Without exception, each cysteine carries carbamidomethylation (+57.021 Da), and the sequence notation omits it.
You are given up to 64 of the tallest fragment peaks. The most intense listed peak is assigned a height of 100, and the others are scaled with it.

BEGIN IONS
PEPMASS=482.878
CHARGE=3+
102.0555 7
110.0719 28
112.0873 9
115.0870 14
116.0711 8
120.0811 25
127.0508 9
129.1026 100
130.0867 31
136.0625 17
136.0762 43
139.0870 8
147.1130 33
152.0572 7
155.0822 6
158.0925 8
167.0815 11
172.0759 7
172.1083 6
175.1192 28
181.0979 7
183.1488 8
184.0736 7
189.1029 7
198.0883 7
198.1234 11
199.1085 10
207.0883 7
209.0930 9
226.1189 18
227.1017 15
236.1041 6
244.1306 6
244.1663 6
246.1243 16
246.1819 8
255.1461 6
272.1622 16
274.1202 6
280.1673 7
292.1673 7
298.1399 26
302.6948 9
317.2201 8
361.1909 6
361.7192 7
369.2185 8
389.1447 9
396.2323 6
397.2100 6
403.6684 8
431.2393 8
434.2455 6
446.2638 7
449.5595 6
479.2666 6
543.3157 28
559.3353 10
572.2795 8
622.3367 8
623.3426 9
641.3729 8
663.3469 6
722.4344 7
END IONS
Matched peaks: y1 +K (147.1130); y2 +V (246.1819); y3 +A (317.2201); y4 +E (446.2638); y5 +P (543.3157); y5 2+ (272.1622); y1-H2O (129.1026); y1-NH3 (130.0867); b2-H3PO4 (127.0508); b3-H3PO4 (274.1202); b4-H3PO4 (389.1447); b8-H3PO4 2+ (403.6684); internal PEA (298.1399); internal PEAV (397.2100); immonium E (102.0555); immonium F (120.0811)
Possible identities:
#1 GS(+79.97)FDKSSDPEAVK (70%)
#2 GSFDKS(+79.97)SDPEAVK (15%)
#3 GSFDKSS(+79.97)DPEAVK (15%)
Localization is not certain.

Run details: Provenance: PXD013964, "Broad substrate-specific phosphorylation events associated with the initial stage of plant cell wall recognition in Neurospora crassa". Origin (species): Neurospora crassa. Sample details: strain: FGSC 2489; genotype: wild type; medium: Vogel's salts, pre-grown on 2% sucrose; treatment: D-xylose; dose: 2 mM; time: 2 minute; extract: IMAC phosphopeptide enrichment. MS/MS acquired on Q Exactive.